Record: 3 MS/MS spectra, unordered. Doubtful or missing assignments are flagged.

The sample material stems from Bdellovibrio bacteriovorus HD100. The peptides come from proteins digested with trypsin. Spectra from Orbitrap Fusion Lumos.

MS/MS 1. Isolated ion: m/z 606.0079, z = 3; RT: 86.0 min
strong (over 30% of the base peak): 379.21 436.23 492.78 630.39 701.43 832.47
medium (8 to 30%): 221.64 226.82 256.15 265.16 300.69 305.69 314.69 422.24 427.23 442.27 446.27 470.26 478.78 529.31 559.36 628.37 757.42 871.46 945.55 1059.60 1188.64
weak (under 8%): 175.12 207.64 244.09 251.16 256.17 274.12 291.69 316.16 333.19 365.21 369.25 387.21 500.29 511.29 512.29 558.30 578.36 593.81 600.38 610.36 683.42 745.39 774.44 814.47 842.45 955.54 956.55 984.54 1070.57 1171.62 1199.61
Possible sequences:
#1 [TMTpro]-HSVENIMAAILASR [50%]
#2 [TMTpro]-HSVENLMAAILASR [50%]
Mass alone cannot separate the I and L versions.
Neutral mass: 1815.002 Da
Marked peaks under the best match:
y1 175.12
y3 333.19
y4 446.27
y5 559.36
y6 630.39
y7 701.43
y8 832.47
y9 945.55
y10 1059.60
y11 1188.64
b1 442.27
b1^2 221.64
b2 529.31
b2^2 265.16
b3 628.37
b3^2 314.69
b4 757.42
b4^2 379.21
b5 871.46
b5^2 436.23
b6 984.54
b6^2 492.78
b7^2 558.30
b8^2 593.81
y3-NH3 316.16
y7-H2O 683.42
y8-H2O 814.47
y11-NH3 1171.62
b2-H2O 511.29
b2-H2O^2 256.15
b3-H2O 610.36
b3-H2O^2 305.69
b5-H2O^2 427.23
a3 600.38
a6 956.55
internal-EN 244.09
internal-AAI 256.17
internal-MAA 274.12
internal-AAIL 369.25
internal-IMAA 387.21

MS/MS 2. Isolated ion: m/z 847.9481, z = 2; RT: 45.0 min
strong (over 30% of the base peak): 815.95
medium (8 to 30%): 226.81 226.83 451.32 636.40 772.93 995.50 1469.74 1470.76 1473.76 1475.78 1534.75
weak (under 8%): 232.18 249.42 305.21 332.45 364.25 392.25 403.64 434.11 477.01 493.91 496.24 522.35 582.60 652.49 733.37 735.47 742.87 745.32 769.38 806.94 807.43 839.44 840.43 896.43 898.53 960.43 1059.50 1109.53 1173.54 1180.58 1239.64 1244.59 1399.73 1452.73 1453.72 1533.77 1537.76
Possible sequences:
#1 [TMTpro]-SM[Oxidation]EEYVNAK[TMTpro] [99%]
Molecular formula: C61[13C]14H121N13[15N]4O24S; Neutral mass: 1693.882 Da
Marked peaks:
y1 451.32
y2 522.35
y3 636.40
y4 735.47
y5 898.53
b1 392.25
b5 960.43
b6 1059.50
b7 1173.54
b8 1244.59
b4-CH4SO 733.37
b5-CH4SO 896.43
b6-CH4SO 995.50
b8-CH4SO 1180.58
a1 364.25
p-CH4SO^2 815.95
p-NH3^2 839.44
whole tag 305.21

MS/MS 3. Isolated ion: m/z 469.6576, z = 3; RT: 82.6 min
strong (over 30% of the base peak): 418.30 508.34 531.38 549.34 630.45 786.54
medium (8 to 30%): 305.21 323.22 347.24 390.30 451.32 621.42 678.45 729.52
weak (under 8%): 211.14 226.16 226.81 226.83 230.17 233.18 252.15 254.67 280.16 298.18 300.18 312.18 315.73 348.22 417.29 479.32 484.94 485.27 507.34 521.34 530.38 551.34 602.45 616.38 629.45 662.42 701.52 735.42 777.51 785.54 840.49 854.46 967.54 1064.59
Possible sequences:
#1 [TMTpro]-ILVVGLGK[TMTpro] [99%]
Molecular formula: C54[13C]14H121N11[15N]4O15; Neutral mass: 1405.951 Da
Marked peaks:
y1 451.32
y1^2 226.16
y2 508.34
y2^2 254.67
y3 621.42
y4 678.45
y5 777.51
b1 418.30
b2 531.38
b3 630.45
b4 729.52
b5 786.54
a1 390.30
a3 602.45
a4 701.52
whole tag 305.21